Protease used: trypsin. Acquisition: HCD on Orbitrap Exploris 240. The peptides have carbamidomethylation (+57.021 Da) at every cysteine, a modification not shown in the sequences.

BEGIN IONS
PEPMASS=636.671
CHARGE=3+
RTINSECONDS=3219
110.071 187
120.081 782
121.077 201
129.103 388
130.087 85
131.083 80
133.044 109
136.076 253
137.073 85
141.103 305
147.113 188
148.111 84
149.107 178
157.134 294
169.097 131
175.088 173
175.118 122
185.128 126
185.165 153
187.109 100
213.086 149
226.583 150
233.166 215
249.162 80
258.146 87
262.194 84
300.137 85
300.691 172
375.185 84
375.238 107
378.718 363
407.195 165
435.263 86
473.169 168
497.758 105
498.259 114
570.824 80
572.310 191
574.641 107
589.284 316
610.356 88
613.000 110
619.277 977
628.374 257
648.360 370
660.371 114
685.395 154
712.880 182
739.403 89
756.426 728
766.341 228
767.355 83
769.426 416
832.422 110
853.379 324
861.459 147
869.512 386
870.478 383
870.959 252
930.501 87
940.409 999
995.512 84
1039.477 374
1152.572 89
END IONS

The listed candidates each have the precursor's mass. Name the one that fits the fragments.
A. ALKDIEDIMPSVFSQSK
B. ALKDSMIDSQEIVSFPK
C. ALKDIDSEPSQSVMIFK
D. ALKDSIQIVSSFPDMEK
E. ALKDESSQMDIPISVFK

Choice D, ALKDSIQIVSSFPDMEK. Matched ions (b and y): 2 for A, 3 for B, 2 for C, 15 for D and 2 for E.

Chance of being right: 0.99
Assigned peaks: y8 = 940.41, y5 = 619.28, F immonium = 120.08, b7 = 756.43, y1-H2O = 129.10, b8 = 869.51, y9 = 1039.48, b7++ = 378.72, y7 = 853.38, a2 = 157.13, b6 = 628.37, y6 = 766.34, y1 = 147.11, internal-PDME = 473.17, y3 = 407.20, internal-PD = 213.09, internal-VS-H2O = 169.10, b2 = 185.13, b5-NH3 = 498.26, internal-VS = 187.11, b7-NH3 = 739.40, y10 = 1152.57, b6-H2O = 610.36, b5++ = 258.15, b8++ = 435.26, y1-NH3 = 130.09, b3-H2O++ = 148.11